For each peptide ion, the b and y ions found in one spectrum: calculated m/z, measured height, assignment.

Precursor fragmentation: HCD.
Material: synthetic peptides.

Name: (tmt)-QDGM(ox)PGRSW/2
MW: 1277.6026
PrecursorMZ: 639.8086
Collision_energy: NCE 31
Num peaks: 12
205.097 7 y1
292.129 15 y2
358.229 18 b1
473.256 100 b2
494.248 17 b7++
530.277 11 b3
537.764 10 b8++
602.305 23 y5
677.313 36 b4
806.361 55 y7
831.387 3 b6
921.388 11 y8

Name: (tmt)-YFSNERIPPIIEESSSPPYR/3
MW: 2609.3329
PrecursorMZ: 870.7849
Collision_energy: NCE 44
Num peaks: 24
175.119 100 y1
338.182 7 y2
393.234 67 b1
435.235 12 y3
513.764 21 b6++
532.288 46 y4
540.302 42 b2
570.306 13 b7++
618.832 7 b8++
619.320 13 y5
627.334 27 b3
667.359 10 b9++
706.352 9 y6
723.901 21 b10++
741.377 38 b4
780.443 6 b11++
793.384 24 y7
844.964 6 b12++
870.419 41 b5
922.427 21 y8
1051.469 10 y9
1164.553 9 y10
1374.690 10 y12
1471.743 18 y13

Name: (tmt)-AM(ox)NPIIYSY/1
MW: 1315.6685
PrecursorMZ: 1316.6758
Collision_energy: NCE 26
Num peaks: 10
301.207 5 b1
448.243 10 b2
562.286 36 b3
659.338 7 b4
755.397 11 y6
772.422 58 b5
869.440 1 y7
885.507 100 b6
1048.570 58 b7
1135.602 26 b8

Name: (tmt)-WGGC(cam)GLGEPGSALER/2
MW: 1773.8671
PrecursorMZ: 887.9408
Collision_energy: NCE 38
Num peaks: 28
175.119 79 y1
304.162 7 y2
416.250 41 b1
417.246 11 y3
473.271 16 b2
488.283 8 y4
530.292 12 b3
575.315 6 y5
632.336 5 y6
690.323 13 b4
729.389 100 y7
747.345 24 b5
858.432 4 y8
860.429 20 b6
915.453 13 y9
917.450 20 b7
1028.537 4 y10
1046.493 46 b8
1085.559 9 y11
1143.545 1 b9
1200.567 3 b10
1245.589 3 y12
1287.599 3 b11
1302.611 6 y13
1358.636 3 b12
1359.632 21 y14
1471.720 1 b13
1600.763 3 b14

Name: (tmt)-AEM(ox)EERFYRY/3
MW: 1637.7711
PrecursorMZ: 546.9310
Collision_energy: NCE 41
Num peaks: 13
182.081 8 y1
301.207 47 b1
338.182 26 y2
402.711 18 y5++
430.250 100 b2
467.233 53 y6++
496.239 6 b6++
501.246 32 y3
531.754 9 y7++
577.285 9 b3
648.314 63 y4
651.305 6 b8++
706.328 5 b4

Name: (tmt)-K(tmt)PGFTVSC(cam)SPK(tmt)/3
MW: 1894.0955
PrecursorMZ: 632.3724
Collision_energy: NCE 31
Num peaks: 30
237.168 10 y2++
280.684 3 y3++
294.218 34 b1++
342.744 2 b2++
360.699 4 y4++
371.255 6 b3++
376.276 17 y1
404.215 2 y5++
444.789 23 b4++
473.328 100 y2
495.313 71 b5++
544.847 72 b6++
560.361 43 y3
587.428 45 b1
588.363 47 b7++
668.378 29 b8++
711.894 37 b9++
720.391 35 y4
807.423 77 y5
888.571 6 b4
906.492 18 y6
989.618 8 b5
1007.539 10 y7
1088.687 10 b6
1154.608 2 y8
1175.719 5 b7
1211.629 2 y9
1308.682 20 y10
1335.750 2 b8
1422.781 4 b9

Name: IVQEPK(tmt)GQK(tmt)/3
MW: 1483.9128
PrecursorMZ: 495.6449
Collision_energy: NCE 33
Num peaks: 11
213.160 9 b2
341.218 7 b3
376.276 8 y1
459.810 4 y4++
470.261 2 b4
504.334 2 y2
508.337 100 y5++
561.356 5 y3
572.858 30 y6++
636.887 53 y7++
686.422 8 y8++

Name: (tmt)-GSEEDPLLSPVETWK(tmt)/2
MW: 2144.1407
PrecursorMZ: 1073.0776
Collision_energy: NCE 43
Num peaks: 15
287.192 12 b1
374.224 12 b2
376.276 40 y1
503.266 22 b3
562.355 20 y2
632.309 21 b4
663.403 16 y3
747.336 100 b5
792.445 8 y4
844.389 10 b6
957.473 17 b7
988.567 15 y6
1070.557 8 b8
1075.599 7 y7
1157.589 3 b9

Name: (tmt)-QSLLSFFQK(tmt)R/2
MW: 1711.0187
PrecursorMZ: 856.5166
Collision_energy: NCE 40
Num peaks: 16
175.119 79 y1
358.229 95 b1
445.261 100 b2
532.377 16 y2
558.345 85 b3
671.429 54 b4
758.461 36 b5
807.504 21 y4
905.529 20 b6
954.572 16 y5
1041.604 52 y6
1052.598 21 b7
1154.688 41 y7
1180.656 23 b8
1267.772 30 y8
1354.804 51 y9

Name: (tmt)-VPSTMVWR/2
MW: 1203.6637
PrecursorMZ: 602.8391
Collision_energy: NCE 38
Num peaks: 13
175.119 52 y1
329.239 90 b1
361.198 8 y2
460.267 3 y3
513.323 3 b3
591.307 4 y4
614.371 25 b4
692.355 4 y5
745.412 31 b5
779.387 5 y6
844.480 17 b6
876.440 100 y7
1030.559 5 b7

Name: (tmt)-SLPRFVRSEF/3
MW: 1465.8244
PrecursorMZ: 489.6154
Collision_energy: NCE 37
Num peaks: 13
166.086 42 y1
317.202 50 b1
342.224 26 b4++
415.758 8 b5++
430.286 100 b2
465.292 18 b6++
519.280 9 y8++
538.262 14 y4
543.343 4 b7++
575.822 7 y9++
637.330 49 y5
784.399 55 y6
929.577 3 b6

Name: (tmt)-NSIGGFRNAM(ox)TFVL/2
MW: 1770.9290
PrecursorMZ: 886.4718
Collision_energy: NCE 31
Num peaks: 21
132.102 2 y1
231.170 11 y2
344.213 28 b1
431.245 27 b2
481.274 12 b7++
538.296 9 b8++
544.329 38 b3
573.815 9 b9++
601.351 10 b4
647.332 13 b10++
658.372 7 b5
697.856 24 b11++
771.390 91 b12++
805.441 8 b6
820.924 100 b13++
961.542 4 b7
1146.622 2 b9
1228.614 10 y11
1293.657 2 b10
1341.698 2 y12
1428.730 3 y13

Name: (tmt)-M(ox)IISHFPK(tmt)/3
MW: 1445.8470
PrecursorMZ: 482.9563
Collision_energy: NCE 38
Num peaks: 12
237.168 11 y2++
310.702 1 y3++
376.276 21 y1
377.206 5 b1
379.232 1 y4++
414.236 6 b5++
473.328 100 y2
490.290 8 b2
603.374 12 b3
620.397 9 y3
690.406 22 b4
827.465 2 b5